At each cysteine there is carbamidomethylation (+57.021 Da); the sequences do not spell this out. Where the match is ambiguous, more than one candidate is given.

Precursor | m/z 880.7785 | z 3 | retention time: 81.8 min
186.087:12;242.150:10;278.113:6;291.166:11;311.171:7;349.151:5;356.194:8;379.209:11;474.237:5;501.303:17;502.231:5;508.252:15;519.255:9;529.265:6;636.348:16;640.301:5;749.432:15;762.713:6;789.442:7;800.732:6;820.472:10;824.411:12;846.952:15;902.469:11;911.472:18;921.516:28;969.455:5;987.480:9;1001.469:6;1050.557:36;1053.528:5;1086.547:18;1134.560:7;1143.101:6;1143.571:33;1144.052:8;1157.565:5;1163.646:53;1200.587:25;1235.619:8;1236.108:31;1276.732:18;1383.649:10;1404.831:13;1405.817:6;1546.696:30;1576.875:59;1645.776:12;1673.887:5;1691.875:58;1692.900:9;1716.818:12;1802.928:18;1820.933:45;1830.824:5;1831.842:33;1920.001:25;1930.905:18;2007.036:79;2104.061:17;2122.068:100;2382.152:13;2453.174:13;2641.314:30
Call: AVANYDSVEN[Deamidated]GDKIIETAIKEFGR
ID confidence: very likely
PTMs: deamidation on N10; Molecular formula: C115H182N30O41; Calculated monoisotopic mass: 2639.3079 Da; Precursor mass error: +2.2 ppm; Intensity explained: 63%; Bond coverage: 19 of 23; Protein match: Peroxisomal hydratase-dehydrogenase-epimerase (SMACR_09269, A0A8S8ZHD1); Species: Sordaria macrospora
Peaks accounted for: 379.209 (y3) | 508.252 (y4) | 636.348 (y5) | 749.432 (y6) | 820.472 (y7) | 921.516 (y8) | 1050.557 (y9) | 1163.646 (y10) | 1276.732 (y11) | 1404.831 (y12) | 1576.875 (y14) | 1691.875 (y15) | 1820.933 (y16) | 1920.001 (y17) | 2007.036 (y18) | 2122.068 (y19) | 1235.619 (y22(2+)) | 242.150 (b3) | 356.194 (b4) | 519.255 (b5) | 1673.887 (y15-18) | 1802.928 (y16-18) | 902.469 (y16-17(2+)) | 2104.061 (y19-18) | 1134.560 (y20-17(2+)) | 2382.152 (y21-17) | 2453.174 (y22-17) | 502.231 (b5-17) | 186.087 (internal AN) | 278.113 (internal NY) | 349.151 (internal ANY)

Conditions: Source organism: Sordaria macrospora. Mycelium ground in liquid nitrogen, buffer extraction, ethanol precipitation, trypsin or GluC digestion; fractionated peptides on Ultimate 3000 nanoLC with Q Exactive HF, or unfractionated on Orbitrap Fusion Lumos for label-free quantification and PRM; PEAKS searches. Experimental condition: strain: R19027 (wild type); genotype: wild type; genome: PRJNA391581; material: mycelium; time: 7 days; medium: BMM liquid medium; method: trypsin digestion, pH 8. Proteins were cut into peptides with trypsin.